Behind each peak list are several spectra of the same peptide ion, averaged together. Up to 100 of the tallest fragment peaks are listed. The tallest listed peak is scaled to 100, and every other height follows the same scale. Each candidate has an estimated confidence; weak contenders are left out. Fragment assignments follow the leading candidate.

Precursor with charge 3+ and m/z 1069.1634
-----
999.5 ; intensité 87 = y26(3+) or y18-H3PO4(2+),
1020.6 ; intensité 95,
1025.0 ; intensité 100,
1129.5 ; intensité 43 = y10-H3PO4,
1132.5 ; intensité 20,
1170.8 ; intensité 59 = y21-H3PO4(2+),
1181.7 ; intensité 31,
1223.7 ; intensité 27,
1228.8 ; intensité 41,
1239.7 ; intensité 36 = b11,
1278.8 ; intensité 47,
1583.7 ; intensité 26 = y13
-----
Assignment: LPNLDNTNNNEANVVDIQLTNNS(+79.97)NKNDK
Assignment confidence: 35%
Other contenders: LPNLDNTNNNEANVVDIQLT(+79.97)NNSNKNDK (20%); none of these (45%)
These differ only in where the modification sits.

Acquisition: The sample is from Plasmodium falciparum. MS/MS fragmentation: CID. Expect fragment mass errors of up to 0.5 m/z.